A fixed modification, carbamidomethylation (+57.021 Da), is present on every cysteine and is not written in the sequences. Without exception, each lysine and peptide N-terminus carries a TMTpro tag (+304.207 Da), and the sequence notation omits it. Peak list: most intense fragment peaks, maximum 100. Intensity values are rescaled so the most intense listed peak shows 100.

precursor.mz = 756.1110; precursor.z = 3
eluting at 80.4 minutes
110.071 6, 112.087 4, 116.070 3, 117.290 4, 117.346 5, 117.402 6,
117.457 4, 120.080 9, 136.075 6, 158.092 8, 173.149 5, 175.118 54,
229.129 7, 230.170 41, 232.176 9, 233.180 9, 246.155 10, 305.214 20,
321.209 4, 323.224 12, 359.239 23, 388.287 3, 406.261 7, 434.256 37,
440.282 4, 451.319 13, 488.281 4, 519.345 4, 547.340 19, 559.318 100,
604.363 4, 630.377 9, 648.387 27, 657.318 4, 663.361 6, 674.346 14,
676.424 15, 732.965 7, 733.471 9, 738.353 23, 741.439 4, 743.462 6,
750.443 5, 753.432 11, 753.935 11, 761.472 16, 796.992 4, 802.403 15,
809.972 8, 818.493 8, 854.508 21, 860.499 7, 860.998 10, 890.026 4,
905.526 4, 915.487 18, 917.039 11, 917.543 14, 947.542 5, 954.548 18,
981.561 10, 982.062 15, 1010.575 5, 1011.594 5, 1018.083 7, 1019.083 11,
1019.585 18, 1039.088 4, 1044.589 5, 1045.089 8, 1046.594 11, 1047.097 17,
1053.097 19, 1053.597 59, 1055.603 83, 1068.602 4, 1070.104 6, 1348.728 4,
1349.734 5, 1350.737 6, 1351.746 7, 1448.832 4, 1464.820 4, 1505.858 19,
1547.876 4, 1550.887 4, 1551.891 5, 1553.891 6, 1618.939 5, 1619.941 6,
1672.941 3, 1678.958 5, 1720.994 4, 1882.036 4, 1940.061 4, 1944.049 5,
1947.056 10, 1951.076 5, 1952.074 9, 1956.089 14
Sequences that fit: none found
Precursor neutral mass: 2265.311 Da

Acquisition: Taxon: Homo sapiens. The digest was prepared with trypsin. Fragmentation by HCD; spectra measured on Orbitrap Exploris 480.